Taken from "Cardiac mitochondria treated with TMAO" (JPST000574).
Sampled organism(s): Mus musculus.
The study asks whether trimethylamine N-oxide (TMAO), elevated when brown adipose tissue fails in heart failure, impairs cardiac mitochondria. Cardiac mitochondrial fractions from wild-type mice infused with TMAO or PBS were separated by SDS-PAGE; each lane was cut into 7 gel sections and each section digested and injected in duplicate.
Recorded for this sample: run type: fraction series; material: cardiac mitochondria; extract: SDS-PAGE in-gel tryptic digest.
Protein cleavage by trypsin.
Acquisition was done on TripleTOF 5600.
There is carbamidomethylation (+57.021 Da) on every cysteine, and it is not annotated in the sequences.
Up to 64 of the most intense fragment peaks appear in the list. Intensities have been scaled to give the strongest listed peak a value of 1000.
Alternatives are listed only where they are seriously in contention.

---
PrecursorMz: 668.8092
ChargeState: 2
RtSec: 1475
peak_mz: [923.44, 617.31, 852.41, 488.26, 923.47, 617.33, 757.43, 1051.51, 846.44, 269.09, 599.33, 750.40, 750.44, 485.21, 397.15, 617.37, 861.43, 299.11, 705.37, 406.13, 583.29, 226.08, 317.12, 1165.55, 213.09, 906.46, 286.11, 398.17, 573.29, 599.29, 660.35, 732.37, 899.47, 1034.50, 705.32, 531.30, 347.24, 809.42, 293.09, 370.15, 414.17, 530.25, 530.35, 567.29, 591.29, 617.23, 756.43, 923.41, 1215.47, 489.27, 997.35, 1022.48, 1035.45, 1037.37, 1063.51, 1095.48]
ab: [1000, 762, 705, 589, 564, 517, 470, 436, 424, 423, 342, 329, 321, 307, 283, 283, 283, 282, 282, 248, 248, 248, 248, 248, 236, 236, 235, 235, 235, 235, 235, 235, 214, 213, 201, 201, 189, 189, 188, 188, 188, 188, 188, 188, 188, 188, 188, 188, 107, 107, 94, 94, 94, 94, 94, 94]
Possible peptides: {"NGNQAFNEDSLK": 0.90}
PTMs: none; Calculated monoisotopic mass: 1335.6055 Da; Intensity explained: 26%; Cleavages seen: 5 of 11; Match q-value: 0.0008; Protein: Ragulator complex protein LAMTOR2 (Lamtor2, Q9JHS3); Precursor neutral mass: 1335.604 Da; Order not fixed by the main ion series: N1-G2, F6-N7, E8-K12
What each peak is: 397.15 b4-NH3, 414.17 b4, 485.21 b5, 573.29 y5-H2O, 583.29 y10++, 591.29 y5, 852.41 y7, 923.44 y8, 1034.50 y9-NH3, 1051.51 y9, 1165.55 y10